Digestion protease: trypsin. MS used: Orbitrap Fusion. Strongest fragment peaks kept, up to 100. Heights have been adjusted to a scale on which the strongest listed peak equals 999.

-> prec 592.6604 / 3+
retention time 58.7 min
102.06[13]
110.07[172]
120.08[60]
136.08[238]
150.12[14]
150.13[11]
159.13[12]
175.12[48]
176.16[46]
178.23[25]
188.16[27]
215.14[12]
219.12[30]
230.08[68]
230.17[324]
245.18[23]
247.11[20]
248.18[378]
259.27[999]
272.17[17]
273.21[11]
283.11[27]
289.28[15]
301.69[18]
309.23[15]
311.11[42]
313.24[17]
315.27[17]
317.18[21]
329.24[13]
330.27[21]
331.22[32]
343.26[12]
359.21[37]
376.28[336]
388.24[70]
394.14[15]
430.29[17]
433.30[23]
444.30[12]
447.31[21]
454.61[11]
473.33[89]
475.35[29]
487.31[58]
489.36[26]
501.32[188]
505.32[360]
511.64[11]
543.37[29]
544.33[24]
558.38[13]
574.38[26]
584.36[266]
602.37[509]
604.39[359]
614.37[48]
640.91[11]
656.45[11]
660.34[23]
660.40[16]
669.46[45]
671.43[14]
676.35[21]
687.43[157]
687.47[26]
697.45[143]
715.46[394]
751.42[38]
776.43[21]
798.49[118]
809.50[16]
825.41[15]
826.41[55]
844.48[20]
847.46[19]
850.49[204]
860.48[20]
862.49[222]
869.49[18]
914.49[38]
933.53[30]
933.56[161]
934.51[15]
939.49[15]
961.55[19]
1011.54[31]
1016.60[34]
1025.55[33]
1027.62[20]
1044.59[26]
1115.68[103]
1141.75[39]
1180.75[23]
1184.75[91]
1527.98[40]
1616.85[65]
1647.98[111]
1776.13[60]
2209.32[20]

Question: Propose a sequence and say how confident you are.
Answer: [TMT6plex]-TGITIM[Oxidation]YM[Oxidation]VEK[TMT6plex] (high, 99%)

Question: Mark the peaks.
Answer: imm E = 102.06; imm Y = 136.08; internal-IT = 215.14; whole tag = 230.17; internal-M[Oxidation]Y-CO = 283.11; internal-M[Oxidation]Y = 311.11; b1 = 331.22; y1 = 376.28; b2 = 388.24; a3 = 473.33; y2-H2O = 487.31; b3 = 501.32; y2 = 505.32; a4 = 574.38; b4-H2O = 584.36; b4 = 602.37; y3 = 604.39; y4-CH4SO = 687.43; a5 = 687.47; b5-H2O = 697.45; b5 = 715.46; y4 = 751.42; b6-CH4SO = 798.49; b6-H2O = 844.48; y5-CH4SO = 850.49; b6 = 862.49; y5 = 914.49; b7-CH4SO = 961.55; b7 = 1025.55

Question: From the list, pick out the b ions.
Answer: b1, b2, b3, b4, b5, b6 and b7.

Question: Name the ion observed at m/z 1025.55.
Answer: m/z 1025.55 = b7; the first 7 residues (TGITIMY), charge 1+.

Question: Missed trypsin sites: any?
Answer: There are none.